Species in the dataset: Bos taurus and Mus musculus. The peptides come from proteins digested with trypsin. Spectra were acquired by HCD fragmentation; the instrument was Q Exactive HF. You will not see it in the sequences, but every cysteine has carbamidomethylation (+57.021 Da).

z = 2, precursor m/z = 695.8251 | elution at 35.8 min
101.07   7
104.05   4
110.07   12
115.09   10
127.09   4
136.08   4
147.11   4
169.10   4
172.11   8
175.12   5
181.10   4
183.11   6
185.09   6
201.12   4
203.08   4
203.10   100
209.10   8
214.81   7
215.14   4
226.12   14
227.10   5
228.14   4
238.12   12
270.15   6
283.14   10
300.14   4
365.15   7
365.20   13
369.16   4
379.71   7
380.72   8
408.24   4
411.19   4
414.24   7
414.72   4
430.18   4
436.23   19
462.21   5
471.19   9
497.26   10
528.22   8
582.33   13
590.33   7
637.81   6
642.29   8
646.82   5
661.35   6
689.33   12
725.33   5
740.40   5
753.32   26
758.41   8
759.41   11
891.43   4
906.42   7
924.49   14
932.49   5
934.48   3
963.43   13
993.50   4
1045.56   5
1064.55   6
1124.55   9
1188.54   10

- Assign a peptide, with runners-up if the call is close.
  VQHAPPEM(ox)GPQPS
Certainty: fairly high
Other possibilities: none close

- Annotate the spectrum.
    203.10 y2
  228.14 b2
  365.20 b3
  436.23 b4
  906.42 b8
  963.43 b9
  1188.54 b11
  185.09 y2-H2O
  411.19 y4-NH3
  891.43 y9-CH4SO
  1124.55 b11-CH4SO
  408.24 a4
  283.14 internal-GPQ
  430.18 internal-M(ox)GPQ
  471.19 internal-PPEM(ox)
  528.22 internal-PPEM(ox)G
  101.07 imm(Q)
  104.05 imm(M)
  110.07 imm(H)

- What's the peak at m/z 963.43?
  m/z 963.43, ion b9, the first 9 residues (VQHAPPEMG), charge 1+.

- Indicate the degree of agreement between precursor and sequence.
  Computed m/z 695.8246, giving +0.7 ppm error.